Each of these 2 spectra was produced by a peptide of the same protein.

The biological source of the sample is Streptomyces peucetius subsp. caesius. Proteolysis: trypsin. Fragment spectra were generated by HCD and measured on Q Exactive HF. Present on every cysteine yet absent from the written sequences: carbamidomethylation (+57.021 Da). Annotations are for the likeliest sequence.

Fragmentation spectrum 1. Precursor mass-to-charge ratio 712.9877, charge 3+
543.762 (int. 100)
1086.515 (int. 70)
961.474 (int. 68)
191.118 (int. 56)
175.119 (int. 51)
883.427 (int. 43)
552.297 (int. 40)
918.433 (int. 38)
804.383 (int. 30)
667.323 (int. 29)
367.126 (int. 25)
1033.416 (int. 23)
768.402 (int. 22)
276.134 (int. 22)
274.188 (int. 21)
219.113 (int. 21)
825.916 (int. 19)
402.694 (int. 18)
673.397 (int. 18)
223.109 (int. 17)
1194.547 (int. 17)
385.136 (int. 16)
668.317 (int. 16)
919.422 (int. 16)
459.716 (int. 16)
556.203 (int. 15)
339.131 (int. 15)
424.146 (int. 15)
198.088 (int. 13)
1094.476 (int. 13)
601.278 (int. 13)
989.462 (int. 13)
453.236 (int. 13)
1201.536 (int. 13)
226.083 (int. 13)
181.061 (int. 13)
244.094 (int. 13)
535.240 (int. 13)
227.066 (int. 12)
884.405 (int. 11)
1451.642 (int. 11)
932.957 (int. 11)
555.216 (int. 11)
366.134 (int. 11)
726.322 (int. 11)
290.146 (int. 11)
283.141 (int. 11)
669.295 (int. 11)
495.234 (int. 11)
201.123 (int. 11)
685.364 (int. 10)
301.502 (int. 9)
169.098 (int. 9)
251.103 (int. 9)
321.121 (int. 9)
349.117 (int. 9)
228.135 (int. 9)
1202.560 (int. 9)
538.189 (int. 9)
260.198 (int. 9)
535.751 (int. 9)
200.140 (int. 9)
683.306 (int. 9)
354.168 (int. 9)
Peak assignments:
| m/z | ion |
|---|---|
| 175.119 | y1 +R |
| 274.188 | y2 +V |
| 552.297 | y4 +FM |
| 667.323 | y5 +D |
| 804.383 | y6 +H |
| 402.694 | y6^2+ |
| 918.433 | y7 +N |
| 459.716 | y7^2+ |
| 989.462 | y8 +A |
| 495.234 | y8^2+ |
| 1086.515 | y9 +P |
| 543.762 | y9^2+ |
| 1201.536 | y10 +D |
| 601.278 | y10^2+ |
| 1451.642 | y12 +SY |
| 726.322 | y12^2+ |
| 244.094 | b2 +QD |
| 226.083 | b2-18 |
| 227.066 | b2-17 |
| 385.136 | b4-17 |
| 555.216 | b6-18 |
| 556.203 | b6-17 |
| 1033.416 | b10-18 |
| 169.098 | int PA |
| 200.140 | int NI-28 |
| 201.123 | int IS |
| 223.109 | int SY-28 |
| 228.135 | int NI |
| 251.103 | int SY |
| 283.141 | int PAN |
Proposed sequence: QDGTGNISYDPANHDFMVR (confidence 0.99)

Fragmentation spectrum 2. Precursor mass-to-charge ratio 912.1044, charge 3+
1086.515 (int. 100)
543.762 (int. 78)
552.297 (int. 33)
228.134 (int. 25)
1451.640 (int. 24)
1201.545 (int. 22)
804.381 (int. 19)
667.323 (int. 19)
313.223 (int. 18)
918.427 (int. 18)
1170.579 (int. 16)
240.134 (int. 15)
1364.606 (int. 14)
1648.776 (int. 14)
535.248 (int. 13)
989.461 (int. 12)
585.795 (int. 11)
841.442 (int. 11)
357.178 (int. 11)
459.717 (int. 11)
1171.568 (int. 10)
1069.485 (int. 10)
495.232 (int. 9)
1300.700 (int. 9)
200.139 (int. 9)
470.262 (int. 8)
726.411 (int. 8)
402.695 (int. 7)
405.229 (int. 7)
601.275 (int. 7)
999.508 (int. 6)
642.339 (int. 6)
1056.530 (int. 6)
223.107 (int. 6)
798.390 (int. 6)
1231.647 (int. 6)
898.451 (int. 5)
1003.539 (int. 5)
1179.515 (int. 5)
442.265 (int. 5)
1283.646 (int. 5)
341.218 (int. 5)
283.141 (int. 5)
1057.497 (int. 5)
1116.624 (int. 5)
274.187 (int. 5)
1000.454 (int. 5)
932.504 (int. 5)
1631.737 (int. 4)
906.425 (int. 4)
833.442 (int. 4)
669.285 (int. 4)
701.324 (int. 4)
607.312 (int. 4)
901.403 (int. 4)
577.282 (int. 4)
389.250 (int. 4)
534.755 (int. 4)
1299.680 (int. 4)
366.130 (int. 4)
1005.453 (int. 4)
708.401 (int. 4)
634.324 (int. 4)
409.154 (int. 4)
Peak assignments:
| m/z | ion |
|---|---|
| 274.187 | y2 +VR |
| 405.229 | y3 +M |
| 552.297 | y4 +F |
| 667.323 | y5 +D |
| 804.381 | y6 +H |
| 402.695 | y6^2+ |
| 918.427 | y7 +N |
| 459.717 | y7^2+ |
| 989.461 | y8 +A |
| 495.232 | y8^2+ |
| 1086.515 | y9 +P |
| 543.762 | y9^2+ |
| 1201.545 | y10 +D |
| 601.275 | y10^2+ |
| 1364.606 | y11 +Y |
| 1451.640 | y12 +S |
| 228.134 | b3 +IGG |
| 341.218 | b4 +I |
| 470.262 | b5 +E |
| 726.411 | b7 +KQ |
| 841.442 | b8 +D |
| 898.451 | b9 +G |
| 999.508 | b10 +T |
| 1056.530 | b11 +G |
| 1170.579 | b12 +N |
| 585.795 | b12^2+ |
| 1283.646 | b13 +I |
| 642.339 | b13^2+ |
| 1648.776 | b16 +SYD |
| 901.403 | y7-17 |
| 1069.485 | y9-17 |
| 534.755 | y9-18^2+ |
| 535.248 | y9-17^2+ |
| 708.401 | b7-18 |
| 577.282 | b12-17^2+ |
| 1631.737 | b16-17 |
| 200.139 | a3 |
| 313.223 | a4 |
| 442.265 | a5 |
| 906.425 | precursor-17^3+ |
| 283.141 | int PAN |
| 357.178 | int GGIE |
| 366.130 | int SYD |
Proposed sequence: IGGIEKQDGTGNISYDPANHDFMVR (confidence 0.99)

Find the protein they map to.
2-oxoacid:acceptor oxidoreductase subunit alpha (OGH68_21405, A0ABY6I9T6).

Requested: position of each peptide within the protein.
IGGIEKQDGTGNISYDPANHDFMVR (501-525), QDGTGNISYDPANHDFMVR (507-525).

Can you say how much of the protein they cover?
25 of the 648 residues, or 4%.